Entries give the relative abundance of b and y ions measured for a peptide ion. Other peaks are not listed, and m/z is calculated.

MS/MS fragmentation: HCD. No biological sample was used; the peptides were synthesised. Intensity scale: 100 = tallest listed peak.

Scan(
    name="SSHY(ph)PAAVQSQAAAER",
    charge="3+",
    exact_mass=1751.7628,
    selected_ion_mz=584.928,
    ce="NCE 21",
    mz_values=[175.12, 304.16, 323.17, 366.69, 375.20, 397.65, 430.71, 446.24, 447.18, 480.25, 511.21, 517.27, 554.73, 599.81, 618.76, 645.33, 654.27, 689.79, 723.25, 725.31, 732.36, 789.83, 794.29, 860.42, 893.36, 959.49, 1021.41, 1108.45],
    intensity_values=[3, 7, 6, 19, 19, 15, 33, 46, 45, 22, 66, 68, 30, 1, 24, 33, 42, 9, 7, 3, 100, 3, 64, 37, 54, 1, 17, 2],
    ion=["y1", "y2", "y6^2", "y7^2", "y3", "b7^2", "y8^2", "y4", "b8^2", "y9^2", "b9^2", "y5", "b10^2", "y12^2", "b11^2", "y6", "b12^2", "b13^2", "b6", "b14^2", "y7", "b15^2", "b7", "y8", "b8", "y9", "b9", "b10"]
)

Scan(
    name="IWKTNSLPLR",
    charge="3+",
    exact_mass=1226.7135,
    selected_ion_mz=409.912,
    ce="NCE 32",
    mz_values=[175.12, 193.13, 288.20, 300.17, 322.18, 385.26, 464.78, 498.34, 557.82, 585.37, 699.41, 730.39, 800.46, 928.56],
    intensity_values=[63, 10, 10, 7, 6, 100, 18, 10, 9, 8, 19, 4, 72, 6],
    ion=["y1", "y3^2", "y2", "b2", "b5^2", "y3", "y8^2", "y4", "y9^2", "y5", "y6", "b6", "y7", "y8"]
)

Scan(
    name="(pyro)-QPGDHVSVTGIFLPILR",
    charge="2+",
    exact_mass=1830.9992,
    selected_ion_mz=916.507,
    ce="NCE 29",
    mz_values=[175.12, 288.20, 498.34, 518.20, 611.42, 617.27, 704.30, 726.44, 758.49, 803.37, 812.46, 871.58, 904.42, 928.60, 961.44, 1029.65, 1074.52, 1128.71, 1215.75, 1221.59, 1314.81, 1334.67],
    intensity_values=[9, 4, 32, 56, 9, 57, 16, 18, 19, 10, 6, 4, 8, 20, 4, 43, 10, 14, 100, 8, 26, 15],
    ion=["y1", "y2", "y4", "b5", "y5", "b6", "b7", "y13^2", "y6", "b8", "y15^2", "y7", "b9", "y8", "b10", "y9", "b11", "y10", "y11", "b12", "y12", "b13"]
)

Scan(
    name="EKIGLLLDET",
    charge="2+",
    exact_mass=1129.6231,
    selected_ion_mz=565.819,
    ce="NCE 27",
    mz_values=[120.07, 249.11, 258.14, 364.14, 371.23, 428.25, 441.77, 477.22, 506.29, 541.33, 590.30, 654.42, 703.39, 760.41, 767.50, 873.49, 882.53, 1001.59, 1011.57],
    intensity_values=[100, 32, 17, 32, 34, 8, 5, 25, 7, 20, 20, 24, 2, 3, 21, 14, 37, 2, 26],
    ion=["y1", "y2", "b2", "y3", "b3", "b4", "b8^2", "y4", "b9^2", "b5", "y5", "b6", "y6", "y7", "b7", "y8", "b8", "y9", "b9"]
)

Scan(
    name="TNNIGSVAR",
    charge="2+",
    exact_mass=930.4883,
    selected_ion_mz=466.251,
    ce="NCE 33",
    mz_values=[175.12, 216.10, 246.16, 330.14, 345.22, 432.26, 443.22, 489.28, 602.36, 716.40, 830.45],
    intensity_values=[11, 40, 5, 18, 4, 11, 1, 100, 23, 35, 2],
    ion=["y1", "b2", "y2", "b3", "y3", "y4", "b4", "y5", "y6", "y7", "y8"]
)

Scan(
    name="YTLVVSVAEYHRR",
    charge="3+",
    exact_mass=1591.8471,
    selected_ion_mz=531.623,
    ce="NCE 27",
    mz_values=[175.12, 265.12, 378.20, 465.75, 477.27, 509.26, 558.80, 608.33, 631.34, 664.88, 715.40],
    intensity_values=[3, 16, 2, 2, 2, 13, 45, 47, 1, 100, 34],
    ion=["y1", "b2", "b3", "y7^2", "b4", "y8^2", "y9^2", "y10^2", "y4", "y11^2", "y12^2"]
)

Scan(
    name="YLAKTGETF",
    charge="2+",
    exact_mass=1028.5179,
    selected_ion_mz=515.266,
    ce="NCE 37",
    mz_values=[166.09, 267.13, 277.15, 348.19, 396.18, 476.29, 554.25, 577.33, 634.36, 682.34, 753.38, 763.40, 864.45, 866.46],
    intensity_values=[100, 41, 34, 6, 2, 3, 11, 5, 3, 22, 64, 6, 2, 12],
    ion=["y1", "y2", "b2", "b3", "y3", "b4", "y5", "b5", "b6", "y6", "y7", "b7", "b8", "y8"]
)

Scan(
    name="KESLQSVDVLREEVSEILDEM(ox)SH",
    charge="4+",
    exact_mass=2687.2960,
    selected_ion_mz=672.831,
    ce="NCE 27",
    mz_values=[156.08, 243.11, 317.61, 374.15, 390.14, 430.69, 444.23, 505.27, 519.19, 538.29, 567.30, 586.32, 634.21, 648.01, 673.35, 692.88, 747.30, 757.40, 772.42, 806.93, 850.45, 860.38, 887.45, 914.97, 958.95, 971.51, 989.42, 1028.05],
    intensity_values=[5, 4, 2, 15, 4, 5, 1, 1, 10, 2, 2, 1, 59, 1, 17, 1, 41, 12, 2, 21, 12, 7, 3, 100, 3, 46, 2, 2],
    ion=["y1", "y2", "y5^2", "y6^2", "y3", "y7^2", "b8^2", "b13^3", "y4", "b14^3", "b15^3", "b5", "y5", "b17^3", "b6", "b12^2", "y6", "b13^2", "b7", "b14^2", "b15^2", "y7", "b8", "b16^2", "y16^2", "b17^2", "y8", "b18^2"]
)

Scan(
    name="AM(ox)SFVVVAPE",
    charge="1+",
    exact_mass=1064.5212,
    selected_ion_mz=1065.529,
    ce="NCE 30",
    mz_values=[219.08, 245.11, 306.11, 316.15, 453.18, 514.29, 552.25, 651.32, 750.39, 821.42],
    intensity_values=[44, 73, 29, 13, 22, 14, 100, 85, 25, 21],
    ion=["b2", "y2", "b3", "y3", "b4", "y5", "b5", "b6", "b7", "b8"]
)